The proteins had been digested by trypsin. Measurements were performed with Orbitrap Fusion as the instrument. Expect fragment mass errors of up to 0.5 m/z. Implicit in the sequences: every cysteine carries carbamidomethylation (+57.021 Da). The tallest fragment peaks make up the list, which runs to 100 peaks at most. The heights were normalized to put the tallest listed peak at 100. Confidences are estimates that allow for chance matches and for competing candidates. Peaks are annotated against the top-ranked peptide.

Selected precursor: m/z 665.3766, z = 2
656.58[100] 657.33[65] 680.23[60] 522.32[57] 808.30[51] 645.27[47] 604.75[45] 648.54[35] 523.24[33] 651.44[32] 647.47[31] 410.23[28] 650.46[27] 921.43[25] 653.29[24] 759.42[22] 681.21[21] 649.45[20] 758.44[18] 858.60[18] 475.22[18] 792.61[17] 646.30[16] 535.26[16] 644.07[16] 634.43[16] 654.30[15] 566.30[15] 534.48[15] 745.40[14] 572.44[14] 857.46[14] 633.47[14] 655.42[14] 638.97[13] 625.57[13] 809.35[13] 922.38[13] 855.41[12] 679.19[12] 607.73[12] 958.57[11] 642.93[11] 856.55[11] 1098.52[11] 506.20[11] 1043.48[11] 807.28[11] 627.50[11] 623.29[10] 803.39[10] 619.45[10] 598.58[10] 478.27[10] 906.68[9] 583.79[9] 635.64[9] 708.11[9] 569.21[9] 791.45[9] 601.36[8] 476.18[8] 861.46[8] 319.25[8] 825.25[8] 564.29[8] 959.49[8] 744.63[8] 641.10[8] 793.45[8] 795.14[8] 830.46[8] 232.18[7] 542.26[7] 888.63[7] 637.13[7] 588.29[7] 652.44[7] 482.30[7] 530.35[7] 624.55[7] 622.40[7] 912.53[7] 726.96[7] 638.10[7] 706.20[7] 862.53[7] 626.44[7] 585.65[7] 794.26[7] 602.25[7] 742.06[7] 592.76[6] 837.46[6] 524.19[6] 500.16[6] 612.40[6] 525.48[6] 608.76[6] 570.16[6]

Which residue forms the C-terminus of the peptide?
Arginine, i.e. R.

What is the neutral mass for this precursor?
1328.739 Da, which is the difference m/z − 1.00728 multiplied by 2.

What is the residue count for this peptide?
14 amino acid residues.

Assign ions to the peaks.
232.18: y(2)+
319.25: y(3)+
475.22: y(5)+
588.29: y(6)+
645.27: y(7)+
758.44: y(8)+
857.46: y(9)+
958.57: y(10)+
572.44: b(6)+
855.41: b(9)+
912.53: b(10)+
1098.52: b(12)+
837.46: b(9)-H2O+
656.58: p-H2O++
646.30: y(7)+ isotope
959.49: y(10)+ isotope

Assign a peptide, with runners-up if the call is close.
GQSVTVLGLGVSGR (confidence 99%)

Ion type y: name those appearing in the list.
y2, y3, y5, y6, y7, y8, y9 and y10.

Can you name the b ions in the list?
b6, b9, b10 and b12.

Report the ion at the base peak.
Ion p-H2O++ is the peak at m/z 656.58: the whole peptide after loss of water.